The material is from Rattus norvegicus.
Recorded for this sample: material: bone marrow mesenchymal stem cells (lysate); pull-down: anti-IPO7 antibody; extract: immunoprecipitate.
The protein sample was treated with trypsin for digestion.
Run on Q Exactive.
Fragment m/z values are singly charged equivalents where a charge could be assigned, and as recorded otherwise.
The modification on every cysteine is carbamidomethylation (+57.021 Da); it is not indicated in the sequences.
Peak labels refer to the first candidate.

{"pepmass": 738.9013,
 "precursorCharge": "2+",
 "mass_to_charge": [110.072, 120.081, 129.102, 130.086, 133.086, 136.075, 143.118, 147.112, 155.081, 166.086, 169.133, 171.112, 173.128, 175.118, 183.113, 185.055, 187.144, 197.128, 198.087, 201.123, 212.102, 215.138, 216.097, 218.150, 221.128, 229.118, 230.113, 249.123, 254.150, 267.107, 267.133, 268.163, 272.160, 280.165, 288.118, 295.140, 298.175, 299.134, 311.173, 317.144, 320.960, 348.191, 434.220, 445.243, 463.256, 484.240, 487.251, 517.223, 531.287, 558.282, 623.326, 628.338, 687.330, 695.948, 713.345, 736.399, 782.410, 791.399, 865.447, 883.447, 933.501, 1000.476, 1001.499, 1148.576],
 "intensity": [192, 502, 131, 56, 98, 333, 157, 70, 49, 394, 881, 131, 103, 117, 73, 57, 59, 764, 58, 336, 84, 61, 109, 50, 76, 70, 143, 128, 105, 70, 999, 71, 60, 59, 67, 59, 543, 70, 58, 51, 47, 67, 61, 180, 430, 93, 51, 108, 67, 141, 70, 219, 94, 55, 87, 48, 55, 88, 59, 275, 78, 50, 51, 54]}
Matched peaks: y1 at 166.09, y2 at 267.13, y4 at 463.26, b2 at 171.11, b3 at 272.16, b5 at 487.25, b6 at 558.28, b7 at 687.33, y2-H2O at 249.12, y3-H2O at 348.19, y4-H2O at 445.24, b3-H2O at 254.15, b8-H2O at 782.41, b9-H2O at 883.45, a2 at 143.12, internal-PVT-H2O at 280.17, internal-SAE at 288.12, internal-PVT at 298.18, internal-TQS-H2O at 299.13, internal-TQS at 317.14, Imm-F at 120.08
Interpretation: AVTQSAEITIPVTF - almost certain, 99%
Mods: none; Elemental formula: C67H109N15O22; Precursor error: +0.6 ppm; Backbone bonds with an ion: 8 of 13; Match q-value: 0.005; From protein: Heat shock protein beta-1 (Hspb1, P42930); Taxon: Rattus norvegicus; Precursor neutral mass: 1475.788 Da